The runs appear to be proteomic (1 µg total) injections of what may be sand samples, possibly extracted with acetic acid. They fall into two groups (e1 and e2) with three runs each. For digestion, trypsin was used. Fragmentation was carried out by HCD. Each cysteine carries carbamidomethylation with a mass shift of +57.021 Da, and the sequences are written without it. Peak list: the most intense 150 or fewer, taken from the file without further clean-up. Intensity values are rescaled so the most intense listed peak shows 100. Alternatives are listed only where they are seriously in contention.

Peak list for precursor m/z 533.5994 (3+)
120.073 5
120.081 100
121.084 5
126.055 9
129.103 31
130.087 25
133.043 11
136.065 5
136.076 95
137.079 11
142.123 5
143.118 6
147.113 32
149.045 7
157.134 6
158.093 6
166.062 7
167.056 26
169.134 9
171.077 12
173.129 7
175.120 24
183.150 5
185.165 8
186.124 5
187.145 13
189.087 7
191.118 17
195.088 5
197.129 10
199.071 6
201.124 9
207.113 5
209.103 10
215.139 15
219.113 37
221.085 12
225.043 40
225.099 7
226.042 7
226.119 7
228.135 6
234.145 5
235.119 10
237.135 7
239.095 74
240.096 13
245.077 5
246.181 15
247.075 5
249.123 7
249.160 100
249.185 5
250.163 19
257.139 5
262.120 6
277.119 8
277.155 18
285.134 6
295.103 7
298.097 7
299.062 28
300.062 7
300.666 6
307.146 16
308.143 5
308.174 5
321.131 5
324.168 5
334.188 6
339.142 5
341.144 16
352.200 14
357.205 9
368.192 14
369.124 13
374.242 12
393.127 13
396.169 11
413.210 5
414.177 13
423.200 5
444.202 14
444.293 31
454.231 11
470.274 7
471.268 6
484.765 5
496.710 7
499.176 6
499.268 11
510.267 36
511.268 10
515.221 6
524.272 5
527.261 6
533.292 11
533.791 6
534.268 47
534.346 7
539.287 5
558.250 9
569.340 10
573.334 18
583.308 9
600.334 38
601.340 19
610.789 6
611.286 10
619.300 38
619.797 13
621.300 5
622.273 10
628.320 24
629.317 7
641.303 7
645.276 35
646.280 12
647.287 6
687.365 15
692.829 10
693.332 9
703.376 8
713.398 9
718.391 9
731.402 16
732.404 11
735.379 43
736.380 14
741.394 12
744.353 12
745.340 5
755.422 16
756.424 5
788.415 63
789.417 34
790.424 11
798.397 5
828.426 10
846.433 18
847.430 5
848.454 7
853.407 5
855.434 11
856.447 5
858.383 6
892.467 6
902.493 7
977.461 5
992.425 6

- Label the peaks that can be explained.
  120.081 F immonium, 121.084 F immonium 13C, 129.103 y(1)-H2O, 130.087 y(1)-NH3, 133.043 C(cam) immonium, 147.113 y(1), 187.145 a(2), 197.129 b(2)-H2O, 215.139 b(2), 307.146 y(2), 321.131 internal SNH-H2O, 334.188 b(3)-H2O, 339.142 internal SNH, 352.200 b(3), 396.169 internal HFE-H2O, 414.177 internal HFE, 444.202 y(3), 499.176 internal SNHC, 499.268 b(4), 527.261 internal HFEI, 558.250 y(4), 628.320 b(5), 629.317 b(5) 13C, 645.276 y(5), 646.280 y(5) 13C, 647.287 y(5) 13C2, 692.829 y(11)(2+), 693.332 y(11)(2+) 13C, 713.398 a(6), 741.394 b(6), 744.353 y(6), 855.434 b(7), 858.383 y(7)

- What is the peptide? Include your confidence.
  LTHFEINVSNHCK 99%
Likely co-fragmented peptide: YITSPENLK, 2+, precursor 532.79. Ions: 277.155 b(2), 374.242 y(3), 600.334 y(5), 687.365 y(6), 788.415 y(7)